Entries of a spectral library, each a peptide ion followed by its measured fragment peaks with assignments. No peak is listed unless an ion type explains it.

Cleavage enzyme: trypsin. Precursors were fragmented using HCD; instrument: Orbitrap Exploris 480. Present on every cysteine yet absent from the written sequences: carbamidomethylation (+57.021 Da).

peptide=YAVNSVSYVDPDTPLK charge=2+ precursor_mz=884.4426
    670.369 [100] y6
    235.105 [75] b2
    1134.554 [72] y10
    357.246 [43] y3
    458.293 [33] y4
    136.074 [32] immonium Y
    207.110 [31] a2
    785.393 [27] y7
    1047.523 [26] y9
    1233.624 [20] y11
    1434.688 [17] y13
    283.136 [16] internal VNS-H2O
    334.172 [16] b3
    301.148 [15] internal VNS
    1320.656 [15] y12
    214.116 [11] internal VN
    652.361 [10] y6-H2O
    147.111 [10] y1
    202.080 [9] internal NS
    517.236 [9] b5-H2O
    518.222 [7] b5-NH3
    535.243 [7] b5
    129.101 [6] y1-H2O
    448.212 [6] b4
    314.130 [6] internal PDT
    285.152 [5] internal AVN
Reliability: 0.99

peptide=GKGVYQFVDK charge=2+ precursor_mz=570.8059
    129.101 [100] y1-H2O
    955.477 [29] y8
    186.121 [21] b2
    799.393 [17] y6
    147.111 [16] y1
    262.136 [16] y2
    508.266 [13] y4
    361.205 [9] y3
    439.191 [9] internal YQF
    130.085 [8] y1-NH3
    226.115 [6] b3-NH3
    169.096 [5] b2-NH3
    136.075 [4] immonium Y
Reliability: 0.99

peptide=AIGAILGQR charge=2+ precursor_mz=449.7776
    714.418 [100] y7
    157.131 [71] a2
    242.148 [29] b3
    473.277 [29] y4
    586.360 [22] y5
    175.117 [18] y1
    360.194 [18] y3
    185.126 [16] b2
    657.393 [10] y6
    158.091 [7] y1-NH3
    313.183 [7] b4
Reliability: 0.99